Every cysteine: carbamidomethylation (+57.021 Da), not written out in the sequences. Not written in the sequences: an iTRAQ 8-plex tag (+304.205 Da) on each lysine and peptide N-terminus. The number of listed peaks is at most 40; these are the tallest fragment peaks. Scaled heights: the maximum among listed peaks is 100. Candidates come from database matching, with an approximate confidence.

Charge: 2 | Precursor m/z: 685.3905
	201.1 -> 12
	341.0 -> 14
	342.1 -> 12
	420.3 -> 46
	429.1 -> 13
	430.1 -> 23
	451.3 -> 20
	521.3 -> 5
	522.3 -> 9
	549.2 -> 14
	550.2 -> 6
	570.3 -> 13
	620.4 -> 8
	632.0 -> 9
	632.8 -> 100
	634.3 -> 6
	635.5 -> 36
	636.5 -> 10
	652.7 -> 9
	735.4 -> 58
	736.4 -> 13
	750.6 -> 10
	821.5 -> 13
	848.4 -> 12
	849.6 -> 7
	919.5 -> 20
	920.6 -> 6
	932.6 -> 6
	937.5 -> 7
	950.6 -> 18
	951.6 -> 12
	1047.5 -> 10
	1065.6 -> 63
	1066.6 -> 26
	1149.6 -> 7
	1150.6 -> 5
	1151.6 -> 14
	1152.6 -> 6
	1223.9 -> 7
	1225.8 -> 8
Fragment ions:
ion	m/z
b1	420.3
y1	451.3
a2	521.3
y2	522.3
b2	549.2
b2 isotope	550.2
b3	620.4
y3	635.5
y3 isotope	636.5
b4	735.4
b4 isotope	736.4
y4	750.6
y5	821.5
b5	848.4
b5 isotope	849.6
b6	919.5
b6 isotope	920.6
y6-H2O	932.6
y6	950.6
y6 isotope	951.6
Best candidate: DEADLAK, 99%
Monoisotopic mass: 1368.7710 Da
Share of listed intensity explained: 48%
Cleavages seen: 6 of 6
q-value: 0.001
Protein: ATP-dependent RNA helicase DHX29 (Dhx29, D3ZHW0)
Position in protein: 1119-1125
Order taken from the database: none

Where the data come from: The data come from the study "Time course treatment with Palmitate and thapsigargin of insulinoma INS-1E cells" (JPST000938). The sample was prepared from Rattus rattus. Sample details: material: INS-1E insulinoma cells; strain: INS-1E. Digestion: trypsin. Instrument = LTQ Orbitrap Velos; fragmentation = CID. Expect fragment mass errors of up to 0.5 m/z.